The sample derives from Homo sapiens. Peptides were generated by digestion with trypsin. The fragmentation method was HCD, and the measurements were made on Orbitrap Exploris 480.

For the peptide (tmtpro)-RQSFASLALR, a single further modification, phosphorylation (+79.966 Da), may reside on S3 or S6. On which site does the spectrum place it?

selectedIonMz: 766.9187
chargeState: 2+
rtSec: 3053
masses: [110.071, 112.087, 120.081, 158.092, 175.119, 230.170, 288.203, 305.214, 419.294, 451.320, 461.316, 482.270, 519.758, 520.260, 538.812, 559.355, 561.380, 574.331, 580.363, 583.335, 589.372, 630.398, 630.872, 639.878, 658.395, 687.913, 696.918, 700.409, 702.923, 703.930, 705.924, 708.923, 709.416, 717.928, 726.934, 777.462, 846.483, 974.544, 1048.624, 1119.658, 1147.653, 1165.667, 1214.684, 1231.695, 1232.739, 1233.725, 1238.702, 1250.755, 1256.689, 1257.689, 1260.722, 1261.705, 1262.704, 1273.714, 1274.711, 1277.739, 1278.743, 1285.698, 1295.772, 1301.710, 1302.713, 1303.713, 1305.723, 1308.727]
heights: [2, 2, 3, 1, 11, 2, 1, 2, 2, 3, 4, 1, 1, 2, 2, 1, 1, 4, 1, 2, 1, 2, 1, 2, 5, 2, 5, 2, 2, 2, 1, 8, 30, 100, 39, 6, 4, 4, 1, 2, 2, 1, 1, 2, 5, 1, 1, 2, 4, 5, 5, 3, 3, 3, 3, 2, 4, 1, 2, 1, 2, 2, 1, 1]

S3 accounts for y5 at 559.355, y6 at 630.398 and y7 at 777.462, which S6 cannot do. Site = S3; peptide = (tmtpro)-RQS(ph)FASLALR.

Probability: 0.99
Fragment ions: 717.928 = prec-H3PO4 2+, 175.119 = y1, 777.462 = y7, 658.395 = b3-H3PO4, 974.544 = y9-H3PO4, 461.316 = b1, 574.331 = b8-H3PO4 2+, 846.483 = y8-H3PO4, 120.081 = immonium F, 305.214 = tag ion, 1147.653 = b8-H3PO4, 538.812 = b7-H3PO4 2+, 112.087 = immonium R-NH3, 630.398 = y6, 559.355 = y5, 561.380 = a2, 630.872 = b9-H3PO4 2+, 288.203 = y2, 482.270 = b6-H3PO4 2+, 158.092 = y1-NH3, 589.372 = b2